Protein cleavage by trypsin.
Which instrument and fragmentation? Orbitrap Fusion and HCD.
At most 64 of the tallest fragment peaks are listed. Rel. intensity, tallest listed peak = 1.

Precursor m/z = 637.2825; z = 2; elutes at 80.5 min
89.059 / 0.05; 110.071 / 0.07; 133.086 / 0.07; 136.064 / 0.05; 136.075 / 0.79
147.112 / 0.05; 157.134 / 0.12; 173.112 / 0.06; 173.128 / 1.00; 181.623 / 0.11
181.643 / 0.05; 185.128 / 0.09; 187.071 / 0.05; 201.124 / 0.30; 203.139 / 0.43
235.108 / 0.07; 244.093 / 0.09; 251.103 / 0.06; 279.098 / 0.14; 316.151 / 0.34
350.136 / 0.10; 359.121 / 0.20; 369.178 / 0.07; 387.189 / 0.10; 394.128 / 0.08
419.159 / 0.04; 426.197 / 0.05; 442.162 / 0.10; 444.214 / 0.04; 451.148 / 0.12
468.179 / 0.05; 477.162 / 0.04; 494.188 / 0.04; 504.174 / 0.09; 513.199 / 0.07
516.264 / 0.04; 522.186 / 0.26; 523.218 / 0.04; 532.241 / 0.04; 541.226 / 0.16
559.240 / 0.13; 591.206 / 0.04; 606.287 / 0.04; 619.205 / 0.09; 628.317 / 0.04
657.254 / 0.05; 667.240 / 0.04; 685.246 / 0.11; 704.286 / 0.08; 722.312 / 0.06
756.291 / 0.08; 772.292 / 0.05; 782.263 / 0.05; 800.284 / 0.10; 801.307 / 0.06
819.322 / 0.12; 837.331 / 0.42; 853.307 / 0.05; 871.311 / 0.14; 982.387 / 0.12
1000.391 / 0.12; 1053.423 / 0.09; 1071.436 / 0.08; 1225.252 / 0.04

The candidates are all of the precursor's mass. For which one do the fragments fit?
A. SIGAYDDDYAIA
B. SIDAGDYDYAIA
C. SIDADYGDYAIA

SIDAGDYDYAIA, candidate B. The b and y ions that match come to 6 for A, 10 for B and 8 for C.

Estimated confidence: 99%
Explained peaks:
ion	m/z
Imm-Y	136.075
a2	173.128
y2-H2O	185.128
int. DA	187.071
b2	201.124
y2	203.139
int. YA	235.108
int. DAG	244.093
int. DY-CO	251.103
int. DY	279.098
b3	316.151
int. DYA	350.136
int. DAGD	359.121
b4-H2O	369.178
b4	387.189
int. DYD	394.128
b5-H2O	426.197
int. YDY	442.162
b5	444.214
int. GDYD	451.148
int. YDYA	513.199
b6-H2O	541.226
b6	559.240
b7-H2O	704.286
b7	722.312
b8-H2O	819.322
b8	837.331
b9-H2O	982.387
b9	1000.391
b10-H2O	1053.423
b10	1071.436